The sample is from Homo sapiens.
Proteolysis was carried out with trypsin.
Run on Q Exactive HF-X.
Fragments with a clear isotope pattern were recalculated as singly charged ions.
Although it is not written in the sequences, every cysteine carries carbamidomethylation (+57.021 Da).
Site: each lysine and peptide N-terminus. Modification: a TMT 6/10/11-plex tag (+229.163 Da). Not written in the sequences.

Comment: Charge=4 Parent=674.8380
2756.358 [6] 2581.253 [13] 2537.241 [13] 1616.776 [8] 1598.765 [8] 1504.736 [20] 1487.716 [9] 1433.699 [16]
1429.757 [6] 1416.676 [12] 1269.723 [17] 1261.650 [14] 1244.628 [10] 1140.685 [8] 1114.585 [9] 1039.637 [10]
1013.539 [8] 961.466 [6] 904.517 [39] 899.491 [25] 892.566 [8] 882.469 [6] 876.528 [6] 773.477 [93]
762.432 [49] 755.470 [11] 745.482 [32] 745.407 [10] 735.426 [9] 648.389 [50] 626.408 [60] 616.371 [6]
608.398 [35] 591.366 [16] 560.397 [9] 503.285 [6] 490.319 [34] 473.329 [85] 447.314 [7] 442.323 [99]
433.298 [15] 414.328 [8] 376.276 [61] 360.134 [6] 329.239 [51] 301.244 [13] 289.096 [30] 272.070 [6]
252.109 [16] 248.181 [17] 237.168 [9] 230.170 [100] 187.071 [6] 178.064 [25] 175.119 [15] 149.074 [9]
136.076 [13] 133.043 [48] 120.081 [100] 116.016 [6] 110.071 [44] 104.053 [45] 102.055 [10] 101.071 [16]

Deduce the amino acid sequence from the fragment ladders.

The precursor ion (m/z 674.8380, charge 4+) has a neutral mass of 2695.323 Da.

y series read C-terminus first; origin at water plus a proton (19.018):
y1 376.276: +357.258 = K(+229.16)
y2 433.298: +57.022 = G
y3 490.319: +57.021 = G
y4 591.366: +101.047 = T
y5 648.389: +57.023 = G
y6 762.432: +114.043 = N
y7 899.491: +137.059 = H
y8 1013.539: +114.048 = N
y9 1114.585: +101.046 = T
y10 1261.650: +147.065 = F
y12 1433.699: +172.049 = a gap that may be D + G (this step gives no order)
y13 1504.736: +71.037 = A
Difference between MH+ and the last y ion: 1191.59 = unidentified residues

Reading from the N-terminal end, the b series starts at a proton (1.007):
b1 329.239: +328.232 = V with the terminal +229.16
b2 442.323: +113.084 = L/I
b4 626.408: +184.085 = a gap that may be P + S (this step gives no order)
b5 773.477: +147.069 = F
b6 904.517: +131.040 = M

Joining the ladders at b 904.517 and y 1504.736: 288.08 = a gap that may be C(+57.02) + Q (this step gives no order)

So far the sequence reads VL<184.085>FM<288.08>A<172.049>FTNHNGTGGK, with masses in place of the unread parts. Read L as L or I.

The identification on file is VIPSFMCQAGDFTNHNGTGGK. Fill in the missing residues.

184.085: PS, 184.085 by calculation
288.08: C(+57.02)Q, 288.089 by calculation
172.049: GD, 172.048 by calculation
Whole peptide: calculated 2695.325 Da, measured 2695.323.

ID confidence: 99%
Annotated peaks:
- Imm-Q, 101.071
- Imm-M, 104.053
- Imm-H, 110.071
- Imm-F, 120.081
- Imm-C(cam), 133.043
- tag ion, 230.170
- internal NH, 252.109
- internal CQ, 289.096
- a1, 301.244
- b1, 329.239
- internal CQA, 360.134
- y1, 376.276
- a2, 414.328
- y2, 433.298
- b2, 442.323
- y3, 490.319
- y4, 591.366
- b4-H2O, 608.398
- b4, 626.408
- y5, 648.389
- y6-NH3, 745.407
- a5, 745.482
- b5-H2O, 755.470
- y6, 762.432
- b5, 773.477
- a6, 876.528
- y7-NH3, 882.469
- y7, 899.491
- b6, 904.517
- y8, 1013.539
- y9, 1114.585
- y10-NH3, 1244.628
- y10, 1261.650
- y12-NH3, 1416.676
- y12, 1433.699
- y13-NH3, 1487.716
- y13, 1504.736